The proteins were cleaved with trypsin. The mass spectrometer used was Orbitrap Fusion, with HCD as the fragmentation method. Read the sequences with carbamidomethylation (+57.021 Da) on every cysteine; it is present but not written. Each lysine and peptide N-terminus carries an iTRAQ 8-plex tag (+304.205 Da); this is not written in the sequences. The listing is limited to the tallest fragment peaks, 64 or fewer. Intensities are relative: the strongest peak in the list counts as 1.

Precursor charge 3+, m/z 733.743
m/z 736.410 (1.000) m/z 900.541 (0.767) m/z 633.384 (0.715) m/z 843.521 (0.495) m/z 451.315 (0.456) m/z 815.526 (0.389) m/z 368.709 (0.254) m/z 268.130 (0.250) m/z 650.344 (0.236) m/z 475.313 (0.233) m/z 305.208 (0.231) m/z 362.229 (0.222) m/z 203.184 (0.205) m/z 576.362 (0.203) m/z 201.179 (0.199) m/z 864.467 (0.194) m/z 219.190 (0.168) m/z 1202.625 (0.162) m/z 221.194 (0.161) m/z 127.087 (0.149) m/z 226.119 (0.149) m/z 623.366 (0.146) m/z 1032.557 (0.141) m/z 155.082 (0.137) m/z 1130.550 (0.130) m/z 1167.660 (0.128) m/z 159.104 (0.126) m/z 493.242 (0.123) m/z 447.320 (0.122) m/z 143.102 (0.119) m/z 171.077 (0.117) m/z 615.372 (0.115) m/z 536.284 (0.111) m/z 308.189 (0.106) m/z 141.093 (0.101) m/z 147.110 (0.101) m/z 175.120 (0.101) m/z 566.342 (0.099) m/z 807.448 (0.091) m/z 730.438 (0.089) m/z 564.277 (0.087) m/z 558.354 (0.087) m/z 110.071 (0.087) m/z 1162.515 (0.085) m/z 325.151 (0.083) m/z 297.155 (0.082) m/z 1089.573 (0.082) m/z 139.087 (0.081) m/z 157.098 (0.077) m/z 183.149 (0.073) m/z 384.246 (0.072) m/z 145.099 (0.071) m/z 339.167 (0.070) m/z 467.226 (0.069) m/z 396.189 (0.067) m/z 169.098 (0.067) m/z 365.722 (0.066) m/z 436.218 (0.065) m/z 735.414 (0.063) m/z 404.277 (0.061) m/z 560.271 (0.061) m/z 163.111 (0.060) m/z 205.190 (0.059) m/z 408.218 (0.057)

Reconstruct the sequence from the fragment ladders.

The precursor has m/z 733.743 and charge 3+, which gives a neutral mass of 2198.207 Da.

We read the y series from the C-terminus, starting from water plus a proton (19.018):
y1 451.315: +432.297 = K(+304.21)
y2 566.342: +115.027 = D
y3 623.366: +57.024 = G
y4 736.410: +113.044 = P(+15.99)
y5 807.448: +71.038 = A
y6 864.467: +57.019 = G
y8 1032.557: +168.090 = a mass that would fit A + P
y9 1089.573: +57.016 = G
y10 1202.625: +113.052 = P(+15.99)
From the final y ion to the whole peptide (MH+): 996.59 = a gap that this step does not resolve

Reading from the N-terminal end, the b series starts at a proton (1.007):
b1 362.229: +361.222 = G with the terminal +304.21
b2 475.313: +113.084 = L/I
b3 576.362: +101.049 = T
b4 633.384: +57.022 = G
b5 730.438: +97.054 = P
b6 843.521: +113.083 = L/I
b7 900.541: +57.020 = G
b? 1167.660: +267.119 = a gap that this step does not resolve

Across the two ladders, b 900.541 to the complement of y 1202.625: 97.06 = P

From these steps alone: GLTGPLGPP(+15.99)G<168.090>GAP(+15.99)GDK. Mass does not tell L from I, so L stands for either.

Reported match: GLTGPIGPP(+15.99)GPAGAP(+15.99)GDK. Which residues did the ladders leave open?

The gap of 168.090 is PA, calculated 168.090.
The peptide's calculated mass is 2198.216 Da.

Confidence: 0.90
Annotation: 127.087 is internal GP-CO, 155.082 is internal GP, 169.098 is internal PA, 171.077 is internal P(+15.99)G, 226.119 is internal GPA, 268.130 is internal GPP(+15.99), 297.155 is internal PAGA, 325.151 is internal GPP(+15.99)G, 339.167 is internal P(+15.99)GPA, 362.229 is b(1), 368.709 is y(4)^2, 436.218 is internal PP(+15.99)GPA, 447.320 is a(2), 451.315 is y(1), 467.226 is internal P(+15.99)GPAGA, 475.313 is b(2), 536.284 is y(9)-H2O^2, 558.354 is b(3)-H2O, 566.342 is y(2), 576.362 is b(3), 615.372 is b(4)-H2O, 623.366 is y(3), 633.384 is b(4), 650.344 is y(11)^2, 730.438 is b(5), 736.410 is y(4), 807.448 is y(5), 815.526 is a(6), 843.521 is b(6), 864.467 is y(6), 900.541 is b(7), 1032.557 is y(8), 1089.573 is y(9), 1167.660 is b(10), 1202.625 is y(10)